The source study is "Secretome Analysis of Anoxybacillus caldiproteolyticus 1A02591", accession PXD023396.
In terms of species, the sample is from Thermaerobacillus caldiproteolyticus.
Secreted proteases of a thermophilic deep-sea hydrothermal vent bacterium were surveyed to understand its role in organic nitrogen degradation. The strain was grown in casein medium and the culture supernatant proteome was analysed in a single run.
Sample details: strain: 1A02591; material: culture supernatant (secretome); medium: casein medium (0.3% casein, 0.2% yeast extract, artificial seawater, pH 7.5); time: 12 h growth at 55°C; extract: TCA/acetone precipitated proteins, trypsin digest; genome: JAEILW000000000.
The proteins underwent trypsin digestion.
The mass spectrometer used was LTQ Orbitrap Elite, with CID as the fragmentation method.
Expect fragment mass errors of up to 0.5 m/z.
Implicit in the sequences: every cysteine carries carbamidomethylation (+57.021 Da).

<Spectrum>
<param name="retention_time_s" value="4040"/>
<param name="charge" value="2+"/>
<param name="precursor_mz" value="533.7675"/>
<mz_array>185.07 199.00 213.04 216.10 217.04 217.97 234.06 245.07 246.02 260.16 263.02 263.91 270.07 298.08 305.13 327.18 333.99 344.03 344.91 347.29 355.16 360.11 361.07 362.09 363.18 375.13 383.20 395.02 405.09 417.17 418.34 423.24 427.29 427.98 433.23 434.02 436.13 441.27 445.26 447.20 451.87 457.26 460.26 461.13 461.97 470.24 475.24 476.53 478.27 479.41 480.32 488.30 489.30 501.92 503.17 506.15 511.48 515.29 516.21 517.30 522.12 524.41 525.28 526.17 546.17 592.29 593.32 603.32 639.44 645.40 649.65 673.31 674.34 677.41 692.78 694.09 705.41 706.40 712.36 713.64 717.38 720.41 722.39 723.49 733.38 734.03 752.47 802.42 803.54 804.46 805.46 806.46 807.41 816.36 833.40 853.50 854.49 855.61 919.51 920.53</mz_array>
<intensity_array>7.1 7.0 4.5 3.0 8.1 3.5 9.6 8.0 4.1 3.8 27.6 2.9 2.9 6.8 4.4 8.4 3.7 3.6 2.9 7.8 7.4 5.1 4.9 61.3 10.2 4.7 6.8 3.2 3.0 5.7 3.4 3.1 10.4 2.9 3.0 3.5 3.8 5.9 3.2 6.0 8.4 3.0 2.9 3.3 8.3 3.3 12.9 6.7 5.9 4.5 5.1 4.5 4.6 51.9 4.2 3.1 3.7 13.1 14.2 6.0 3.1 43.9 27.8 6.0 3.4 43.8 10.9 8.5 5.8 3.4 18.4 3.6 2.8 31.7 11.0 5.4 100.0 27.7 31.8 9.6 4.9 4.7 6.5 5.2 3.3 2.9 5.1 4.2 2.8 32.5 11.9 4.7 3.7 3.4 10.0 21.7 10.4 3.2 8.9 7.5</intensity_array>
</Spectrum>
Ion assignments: y_2 +SK at 234.06 | y_3 +I at 347.29 | y_4 +M at 478.27 | y_5 +N at 592.29 | y_6 +I at 705.41 | y_7 +V at 804.46 | y_8 +D at 919.51 | b_2 +M[+15.9949]D at 263.02 | b_3 +V at 362.09 | b_4 +I at 475.24 | b_7 +NMI at 833.40 | y_2-H2O at 216.10 | y_2-NH3 at 217.04 | b_2-H2O at 245.07 | b_4-H2O at 457.26 | b_7-NH3 at 816.36 | parent-H2O²⁺ at 524.41 | b_3 M+1 at 363.18 | y_5 M+1 at 593.32 | y_6 M+1 at 706.40 | y_7 M+1 at 805.46
Candidate peptides:
- M[+15.9949]DVINMISK (confidence 99%)
Theoretical neutral mass: 1065.5199 Da
Error: +0.6 ppm
Intensity explained: 44%
Backbone bonds with an ion: 7 of 8
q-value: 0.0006
Protein: oligo-1,6-glucosidase (HNR31_001490, A0A7W0C023)
Location: 198-206
Protein's organism: Thermaerobacillus caldiproteolyticus